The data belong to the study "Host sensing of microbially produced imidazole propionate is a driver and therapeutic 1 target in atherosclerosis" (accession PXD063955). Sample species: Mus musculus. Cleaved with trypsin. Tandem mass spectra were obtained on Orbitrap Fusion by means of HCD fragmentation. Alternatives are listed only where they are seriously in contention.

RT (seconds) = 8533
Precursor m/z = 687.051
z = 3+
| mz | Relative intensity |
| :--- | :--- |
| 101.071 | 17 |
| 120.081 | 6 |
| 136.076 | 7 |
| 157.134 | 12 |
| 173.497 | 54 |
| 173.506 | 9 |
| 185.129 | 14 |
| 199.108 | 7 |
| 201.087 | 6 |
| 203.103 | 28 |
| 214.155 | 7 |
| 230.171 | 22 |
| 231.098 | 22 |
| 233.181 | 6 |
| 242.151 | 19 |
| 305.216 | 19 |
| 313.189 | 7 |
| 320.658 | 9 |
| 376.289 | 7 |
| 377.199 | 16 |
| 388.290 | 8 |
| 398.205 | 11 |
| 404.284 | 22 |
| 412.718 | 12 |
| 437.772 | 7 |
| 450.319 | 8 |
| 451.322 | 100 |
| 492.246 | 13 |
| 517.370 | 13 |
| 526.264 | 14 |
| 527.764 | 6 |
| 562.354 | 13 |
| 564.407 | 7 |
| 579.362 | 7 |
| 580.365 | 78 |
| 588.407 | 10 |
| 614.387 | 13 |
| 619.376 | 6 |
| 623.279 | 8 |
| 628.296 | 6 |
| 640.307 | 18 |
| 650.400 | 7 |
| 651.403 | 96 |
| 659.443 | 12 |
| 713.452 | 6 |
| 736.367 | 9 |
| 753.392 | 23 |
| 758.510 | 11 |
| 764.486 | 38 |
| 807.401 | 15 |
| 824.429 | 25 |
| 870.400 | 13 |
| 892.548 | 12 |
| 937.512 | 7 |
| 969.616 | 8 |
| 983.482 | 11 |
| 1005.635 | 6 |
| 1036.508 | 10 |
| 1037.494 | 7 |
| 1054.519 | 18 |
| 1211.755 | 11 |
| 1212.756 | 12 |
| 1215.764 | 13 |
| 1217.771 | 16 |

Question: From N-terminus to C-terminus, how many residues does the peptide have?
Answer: 16 residues.

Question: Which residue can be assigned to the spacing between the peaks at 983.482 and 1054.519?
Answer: Difference 71.037, in line with alanine (A) (residue mass 71.037).

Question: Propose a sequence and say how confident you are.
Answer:
1. TEPTAQQNLALQLAEK(tmtpro) | 99%

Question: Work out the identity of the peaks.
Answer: imm(Q) 101.071 | int LA-CO 157.134 | int LA 185.129 | int PT 199.108 | int AE 201.087 | a2 203.103 | int LQ-CO 214.155 | b2 231.098 | int LQ 242.151 | tag ion 305.216 | int ALQ 313.189 | int PTAQ 398.205 | y5-H2O++ 437.772 | y1 451.322 | int PTAQQ 526.264 | y2-H2O 562.354 | y2 580.365 | b6 628.296 | int PTAQQN 640.307 | y3 651.403 | y4 764.486 | b8 870.400 | y5 892.548 | b9 983.482 | y6 1005.635 | b10-H2O 1036.508 | b10-NH3 1037.494 | b10 1054.519

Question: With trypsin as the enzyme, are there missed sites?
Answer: Missed cleavages: none.

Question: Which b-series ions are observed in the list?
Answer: b2, b6, b8, b9 and b10.

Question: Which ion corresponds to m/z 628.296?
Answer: What appears at m/z 628.296 is b6, namely the first 6 residues (TEPTAQ), charge 1+.